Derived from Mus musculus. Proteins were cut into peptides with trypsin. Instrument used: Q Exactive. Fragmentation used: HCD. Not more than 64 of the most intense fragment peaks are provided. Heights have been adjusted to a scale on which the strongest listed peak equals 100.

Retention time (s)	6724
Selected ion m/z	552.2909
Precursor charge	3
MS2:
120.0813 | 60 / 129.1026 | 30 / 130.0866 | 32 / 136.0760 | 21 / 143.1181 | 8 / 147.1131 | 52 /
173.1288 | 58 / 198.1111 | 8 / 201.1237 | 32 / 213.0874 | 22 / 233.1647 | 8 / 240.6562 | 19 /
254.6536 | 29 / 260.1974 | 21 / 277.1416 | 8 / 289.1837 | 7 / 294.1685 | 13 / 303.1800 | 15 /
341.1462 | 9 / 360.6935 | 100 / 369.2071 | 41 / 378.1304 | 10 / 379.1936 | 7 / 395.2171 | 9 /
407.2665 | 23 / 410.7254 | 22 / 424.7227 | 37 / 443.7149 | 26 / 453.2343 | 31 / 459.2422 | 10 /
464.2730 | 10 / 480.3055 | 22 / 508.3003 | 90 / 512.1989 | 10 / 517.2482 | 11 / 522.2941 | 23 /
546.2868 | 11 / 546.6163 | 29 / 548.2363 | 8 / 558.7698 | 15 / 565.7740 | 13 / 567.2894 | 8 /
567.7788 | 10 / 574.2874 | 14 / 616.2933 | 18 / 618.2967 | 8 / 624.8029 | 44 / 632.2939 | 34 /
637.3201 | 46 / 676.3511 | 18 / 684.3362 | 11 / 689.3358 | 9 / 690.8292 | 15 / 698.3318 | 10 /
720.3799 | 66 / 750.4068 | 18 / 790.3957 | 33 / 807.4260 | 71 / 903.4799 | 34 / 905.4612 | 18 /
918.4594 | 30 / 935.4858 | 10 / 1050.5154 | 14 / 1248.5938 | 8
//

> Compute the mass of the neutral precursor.
The calculation (m/z − 1.00728) × 3 returns 1653.851 Da.

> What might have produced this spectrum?
HRTLPDQGLDDFLK
Certainty: confident
Close rivals: none in contention

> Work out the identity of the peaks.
{"147.1131": "y1+", "260.1974": "y2+", "407.2665": "y3+", "522.2941": "y4+", "637.3201": "y5+", "750.4068": "y6+", "807.4260": "y7+", "935.4858": "y8+", "1050.5154": "y9+", "574.2874": "y10++", "294.1685": "b2+", "395.2171": "b3+", "198.1111": "b3++", "508.3003": "b4+", "254.6536": "b4++", "303.1800": "b5++", "720.3799": "b6+", "360.6935": "b6++", "424.7227": "b7++", "905.4612": "b8+", "453.2343": "b8++", "567.2894": "b10++", "1248.5938": "b11+", "624.8029": "b11++", "698.3318": "b12++", "129.1026": "y1-H2O+", "130.0866": "y1-NH3+", "790.3957": "y7-NH3+", "918.4594": "y8-NH3+", "459.2422": "y8-H2O++", "517.2482": "y9-NH3++", "565.7740": "y10-NH3++", "277.1416": "b2-NH3+", "616.2933": "b11-NH3++", "689.3358": "b12-H2O++", "480.3055": "a4+", "546.2868": "p-H2O+++", "546.6163": "p-NH3+++", "213.0874": "int. PD", "341.1462": "int. PDQ", "378.1304": "int. DDF", "120.0813": "immonium F"}

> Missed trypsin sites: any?
After R2; 1 in total.

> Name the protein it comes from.
Leukotriene-B4 omega-hydroxylase 3 (Cyp4f14, Q9EP75), residues 275 to 288.

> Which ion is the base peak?
Assignment for m/z 360.6935: b6++, i.e. the first 6 residues (HRTLPD), charge 2+.

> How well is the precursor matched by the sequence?
m/z (calc) = 552.2898; error = +2.1 ppm.